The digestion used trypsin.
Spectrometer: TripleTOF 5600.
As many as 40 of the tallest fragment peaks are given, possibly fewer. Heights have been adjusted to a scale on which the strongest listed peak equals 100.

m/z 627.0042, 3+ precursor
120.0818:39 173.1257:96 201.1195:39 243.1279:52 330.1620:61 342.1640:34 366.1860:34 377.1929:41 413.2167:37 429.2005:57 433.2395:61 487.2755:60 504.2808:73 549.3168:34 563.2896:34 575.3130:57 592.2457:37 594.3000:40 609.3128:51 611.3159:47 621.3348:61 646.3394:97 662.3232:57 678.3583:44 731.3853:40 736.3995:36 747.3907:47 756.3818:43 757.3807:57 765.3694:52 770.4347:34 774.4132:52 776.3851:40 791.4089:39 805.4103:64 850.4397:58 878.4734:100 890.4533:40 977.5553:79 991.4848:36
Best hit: SLEVQHALVQQAAASQAK
Reliability: near certain, 99%
Mods: none
Formula: C80H135N25O27
Calculated monoisotopic mass: 1877.9959 Da
Precursor mass error: -2.7 ppm
Share of listed intensity explained: 43%
Backbone bonds with an ion: 9 of 17
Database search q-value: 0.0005
Observed mass: 1877.991 Da
Order not shown by the fragments: S1-L2, V4-L8, S15-K18
Explained peaks: 173.1257: a2, 201.1195: b2, 330.1620: b3, 433.2395: y4, 504.2808: y5, 575.3130: y6, 621.3348: precursor-NH3^3+, 646.3394: y7, 747.3907: b7-H2O, 757.3807: y8-NH3, 774.4132: y8, 878.4734: b8, 977.5553: b9